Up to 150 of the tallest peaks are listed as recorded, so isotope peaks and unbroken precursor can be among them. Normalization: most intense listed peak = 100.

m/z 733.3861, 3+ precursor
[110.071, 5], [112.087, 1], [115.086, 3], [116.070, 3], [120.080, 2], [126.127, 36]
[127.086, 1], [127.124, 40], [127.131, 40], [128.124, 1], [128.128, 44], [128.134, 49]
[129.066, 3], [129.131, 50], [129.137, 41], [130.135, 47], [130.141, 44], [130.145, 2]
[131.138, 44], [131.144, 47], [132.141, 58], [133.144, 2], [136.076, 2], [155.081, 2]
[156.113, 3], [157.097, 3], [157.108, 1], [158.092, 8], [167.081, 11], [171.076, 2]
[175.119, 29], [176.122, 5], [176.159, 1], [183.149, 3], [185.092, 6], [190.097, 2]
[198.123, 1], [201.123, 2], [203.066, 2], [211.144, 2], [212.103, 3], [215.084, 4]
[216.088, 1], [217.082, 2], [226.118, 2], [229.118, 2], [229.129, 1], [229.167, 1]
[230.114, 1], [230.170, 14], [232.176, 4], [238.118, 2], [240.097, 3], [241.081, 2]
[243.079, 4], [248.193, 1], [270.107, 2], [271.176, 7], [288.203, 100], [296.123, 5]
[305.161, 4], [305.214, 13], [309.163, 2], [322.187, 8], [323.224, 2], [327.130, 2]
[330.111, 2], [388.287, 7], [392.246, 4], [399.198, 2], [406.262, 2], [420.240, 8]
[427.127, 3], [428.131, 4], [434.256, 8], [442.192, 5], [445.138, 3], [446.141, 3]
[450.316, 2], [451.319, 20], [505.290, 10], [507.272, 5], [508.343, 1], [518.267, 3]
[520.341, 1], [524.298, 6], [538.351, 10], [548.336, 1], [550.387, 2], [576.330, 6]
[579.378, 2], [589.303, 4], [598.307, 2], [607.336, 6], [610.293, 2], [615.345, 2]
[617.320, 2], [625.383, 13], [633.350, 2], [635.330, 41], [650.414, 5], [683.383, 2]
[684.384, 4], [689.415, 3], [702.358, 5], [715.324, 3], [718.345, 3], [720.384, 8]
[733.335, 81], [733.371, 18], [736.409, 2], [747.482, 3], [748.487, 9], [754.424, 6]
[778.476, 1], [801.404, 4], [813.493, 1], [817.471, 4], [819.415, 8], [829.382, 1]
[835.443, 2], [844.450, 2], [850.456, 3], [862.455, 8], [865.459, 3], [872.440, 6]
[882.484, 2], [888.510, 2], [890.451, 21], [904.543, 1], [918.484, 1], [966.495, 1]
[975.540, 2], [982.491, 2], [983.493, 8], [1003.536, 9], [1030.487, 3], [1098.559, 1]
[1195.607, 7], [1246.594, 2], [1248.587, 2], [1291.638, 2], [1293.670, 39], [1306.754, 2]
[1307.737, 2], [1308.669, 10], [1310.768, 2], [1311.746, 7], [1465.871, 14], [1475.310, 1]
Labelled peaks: y1+ 451.319; y2+ 538.351; y3+ 625.383; y4+ 754.424; y5+ 882.484; y7+ 1098.559; y8+ 1195.607; y8++ 598.307; b1+ 420.240; b2+ 507.272; b3+ 635.330; b5+ 819.415; b6+ 890.451; b7+ 1003.536; y2-H2O+ 520.341; y4-H2O+ 736.409; y5-NH3+ 865.459; y8-H2O++ 589.303; b3-H2O+ 617.320; b5-H2O+ 801.404; b6-H2O+ 872.440; a1+ 392.246; a3+ 607.336; a6+ 862.455; a7+ 975.540; int(PSEQ) 442.192; whole tag 305.214; tag reporter 126.127; tag reporter 127.124; tag reporter 127.131; tag reporter 128.124; tag reporter 128.128; tag reporter 128.134; tag reporter 129.131; tag reporter 129.137; tag reporter 130.135; tag reporter 130.141; tag reporter 130.145; tag reporter 131.138; tag reporter 131.144; tag reporter 132.141; tag reporter 133.144
Sequence: (+304.21)-DSQPSALPSEQESSK(+304.21) [99%]
Formula: C80[13C]14H154N20[15N]4O35 | Calculated monoisotopic mass: 2197.1360 Da | Explained intensity: 55% | Cleavages seen: 12 of 14 | Source protein: Remodeling and spacing factor 1 (Rsf1, E9PWW9) | Location: 1326-1340 | Protein's organism: Mus musculus | Observed mass: 2197.136 Da

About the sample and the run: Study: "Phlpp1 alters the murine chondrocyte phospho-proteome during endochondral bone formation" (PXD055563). Sample species: Mus musculus. Conditions of this sample: material: chondrocytes; extract: total protein (unenriched); fraction: 03. enzyme=trypsin. What were the spectra measured on? Orbitrap Fusion Lumos.